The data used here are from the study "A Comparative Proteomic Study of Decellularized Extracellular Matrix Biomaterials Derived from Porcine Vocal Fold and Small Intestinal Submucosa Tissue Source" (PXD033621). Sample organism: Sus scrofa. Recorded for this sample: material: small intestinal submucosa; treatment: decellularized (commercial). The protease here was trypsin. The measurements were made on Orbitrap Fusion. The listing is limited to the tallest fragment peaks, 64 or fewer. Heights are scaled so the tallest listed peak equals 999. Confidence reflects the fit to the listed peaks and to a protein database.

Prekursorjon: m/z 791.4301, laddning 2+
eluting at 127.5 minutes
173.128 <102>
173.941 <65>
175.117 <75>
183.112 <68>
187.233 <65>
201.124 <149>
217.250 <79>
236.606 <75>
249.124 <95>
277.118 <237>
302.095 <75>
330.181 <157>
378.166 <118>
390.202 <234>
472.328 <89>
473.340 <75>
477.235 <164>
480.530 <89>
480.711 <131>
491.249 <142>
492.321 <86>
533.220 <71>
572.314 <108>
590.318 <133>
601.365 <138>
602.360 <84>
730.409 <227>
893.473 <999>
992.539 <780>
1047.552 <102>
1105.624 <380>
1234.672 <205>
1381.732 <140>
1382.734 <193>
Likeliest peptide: VTFELVYEELLAR, near certain, 99%
Molecular formula: C74H116N16O22 | Precursor mass error: +0.4 ppm | Matched intensity: 83% | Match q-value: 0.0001 | Neutral mass: 1580.846 Da
Fragment ions: 175.117 y1 | 472.328 y4 | 601.365 y5 | 730.409 y6 | 893.473 y7 | 992.539 y8 | 1105.624 y9 | 1234.672 y10 | 1381.732 y11 | 201.124 b2 | 477.235 b4 | 590.318 b5 | 183.112 b2-H2O | 330.181 b3-H2O | 572.314 b5-H2O | 173.128 a2 | 249.124 int TF | 277.118 int FE | 378.166 int TFE | 390.202 int FEL | 491.249 int TFEL | 1382.734 y11 iso1